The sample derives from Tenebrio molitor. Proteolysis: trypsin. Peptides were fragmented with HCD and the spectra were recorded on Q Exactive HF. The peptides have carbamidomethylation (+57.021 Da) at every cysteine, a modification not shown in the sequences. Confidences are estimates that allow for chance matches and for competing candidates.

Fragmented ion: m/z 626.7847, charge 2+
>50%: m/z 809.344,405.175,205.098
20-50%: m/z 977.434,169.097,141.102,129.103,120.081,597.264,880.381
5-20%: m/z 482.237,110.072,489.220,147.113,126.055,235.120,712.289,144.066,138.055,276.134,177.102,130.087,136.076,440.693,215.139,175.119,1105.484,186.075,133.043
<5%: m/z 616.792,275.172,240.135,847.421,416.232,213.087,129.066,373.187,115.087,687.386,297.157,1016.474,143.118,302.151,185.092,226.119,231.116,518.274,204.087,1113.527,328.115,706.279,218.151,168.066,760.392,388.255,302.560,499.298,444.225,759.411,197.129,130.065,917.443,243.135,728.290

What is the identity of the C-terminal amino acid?
R, arginine.

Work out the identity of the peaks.
809.344 [y7], 405.175 [y7²⁺], 205.098 [b2], 977.434 [y9], 169.097 [int. AP], 141.102 [int. AP-CO], 120.081 [imm F], 597.264 [y5], 880.381 [y8], 482.237 [y4], 489.220 [y9²⁺], 712.289 [y6], 276.134 [b3], 177.102 [a2], 136.076 [imm Y], 440.693 [y8²⁺], 175.119 [y1], 1105.484 [y11], 240.135 [int. APA], 416.232 [a5], 213.087 [int. PD], 129.066 [int. GA], 373.187 [b4], 297.157 [int. GAPA], 185.092 [int. PD-CO], 226.119 [int. GAP], 328.115 [int. PDD], 444.225 [b5]

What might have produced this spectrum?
{"FGAPAPDDSYGR": 0.99}

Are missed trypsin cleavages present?
There are none.

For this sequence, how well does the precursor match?
The error is +2.3 ppm relative to the theoretical m/z of 626.7833.